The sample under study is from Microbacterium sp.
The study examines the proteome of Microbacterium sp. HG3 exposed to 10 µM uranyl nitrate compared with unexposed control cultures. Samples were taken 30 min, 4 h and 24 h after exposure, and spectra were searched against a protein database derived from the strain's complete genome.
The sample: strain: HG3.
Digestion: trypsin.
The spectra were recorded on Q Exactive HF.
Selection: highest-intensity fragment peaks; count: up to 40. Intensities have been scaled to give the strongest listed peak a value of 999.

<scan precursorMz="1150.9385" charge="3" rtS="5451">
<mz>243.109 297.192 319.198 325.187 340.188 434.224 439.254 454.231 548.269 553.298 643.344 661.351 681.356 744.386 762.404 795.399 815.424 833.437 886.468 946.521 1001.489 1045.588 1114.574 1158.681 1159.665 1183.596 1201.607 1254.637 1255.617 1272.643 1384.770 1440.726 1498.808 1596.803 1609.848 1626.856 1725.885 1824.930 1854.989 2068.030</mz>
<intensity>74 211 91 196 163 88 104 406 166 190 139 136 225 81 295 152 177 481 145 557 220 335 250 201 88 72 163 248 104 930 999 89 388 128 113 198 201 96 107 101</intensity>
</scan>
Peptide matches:
* KTGAGEVTAADISAPAGVEVQNPELVIATLNDTAK: very strong, 99%
Elemental formula: C148H248N40O54 | Calculated mass: 3449.7890 Da | Bonds covered: 23 of 34 | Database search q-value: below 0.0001 | Neutral mass: 3449.794 Da | Order not fixed by the main ion series: K1-V7, P15-A16, G17-V18, P23-E24, T33-K35
Matched peaks:
- 1384.770: y13
- 1272.643: b14
- 946.521: y9
- 833.437: y8
- 454.231: internal NPEL
- 1498.808: y14
- 1045.588: y10
- 762.404: y7
- 1114.574: b12
- 1254.637: b14-H2O
- 1001.489: b11
- 1158.681: y11
- 1725.885: b19
- 1626.856: y15
- 325.187: internal PAGV
- 553.298: internal PAGVEV
- 815.424: b9
- 548.269: y5
- 1201.607: b13
- 340.188: internal PEL
- 886.468: b10
- 643.344: b7
- 661.351: y6
- 1596.803: b18
- 1609.848: y15-NH3
- 1854.989: y17
- 1255.617: b14-NH3
- 439.254: internal PELV
- 1824.930: b20
- 319.198: y3
- 1440.726: b16
- 434.224: y4
- 744.386: b8
- 243.109: internal QN
- 1183.596: b13-H2O